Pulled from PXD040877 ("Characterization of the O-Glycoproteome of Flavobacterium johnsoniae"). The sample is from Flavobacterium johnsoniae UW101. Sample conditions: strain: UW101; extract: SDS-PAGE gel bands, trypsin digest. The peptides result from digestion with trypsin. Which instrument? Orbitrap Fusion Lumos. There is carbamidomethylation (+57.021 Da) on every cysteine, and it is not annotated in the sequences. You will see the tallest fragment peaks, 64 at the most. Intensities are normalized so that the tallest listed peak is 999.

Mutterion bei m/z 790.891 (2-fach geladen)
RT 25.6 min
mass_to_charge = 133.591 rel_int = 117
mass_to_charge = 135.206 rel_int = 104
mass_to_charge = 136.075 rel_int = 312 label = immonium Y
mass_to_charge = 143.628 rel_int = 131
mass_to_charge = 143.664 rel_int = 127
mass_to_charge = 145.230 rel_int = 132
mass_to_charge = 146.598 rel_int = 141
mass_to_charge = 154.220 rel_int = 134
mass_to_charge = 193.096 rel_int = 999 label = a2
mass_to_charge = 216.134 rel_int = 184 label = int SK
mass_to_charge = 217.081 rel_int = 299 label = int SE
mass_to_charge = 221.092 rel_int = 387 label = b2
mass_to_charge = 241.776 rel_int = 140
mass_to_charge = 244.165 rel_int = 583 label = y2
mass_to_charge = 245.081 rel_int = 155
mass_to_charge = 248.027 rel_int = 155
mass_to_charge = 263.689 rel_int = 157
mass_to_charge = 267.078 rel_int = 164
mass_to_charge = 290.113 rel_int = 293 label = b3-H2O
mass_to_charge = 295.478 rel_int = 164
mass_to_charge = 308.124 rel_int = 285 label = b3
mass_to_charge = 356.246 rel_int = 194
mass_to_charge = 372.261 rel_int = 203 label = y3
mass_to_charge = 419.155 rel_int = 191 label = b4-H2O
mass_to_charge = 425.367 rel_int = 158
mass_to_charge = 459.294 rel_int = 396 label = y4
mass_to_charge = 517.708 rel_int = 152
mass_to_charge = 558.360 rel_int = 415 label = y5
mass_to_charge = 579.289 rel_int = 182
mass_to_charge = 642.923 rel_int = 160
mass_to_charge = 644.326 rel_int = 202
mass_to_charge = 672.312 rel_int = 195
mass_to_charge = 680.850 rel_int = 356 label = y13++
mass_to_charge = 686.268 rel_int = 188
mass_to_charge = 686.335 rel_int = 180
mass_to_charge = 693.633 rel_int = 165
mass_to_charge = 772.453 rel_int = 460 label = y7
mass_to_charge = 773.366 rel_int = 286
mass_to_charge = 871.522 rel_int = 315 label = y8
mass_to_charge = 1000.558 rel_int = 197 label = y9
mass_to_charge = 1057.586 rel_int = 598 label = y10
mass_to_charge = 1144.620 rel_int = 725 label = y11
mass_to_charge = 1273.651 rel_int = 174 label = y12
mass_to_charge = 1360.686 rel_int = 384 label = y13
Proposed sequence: GYSESGEVDVVSKPK (confident, 99%)
Formula: C68H109N17O26 | Monoisotopic mass: 1579.7730 Da | Cleavages seen: 11 of 14 | Taxon: Flavobacterium johnsoniae | Neutral mass: 1579.767 Da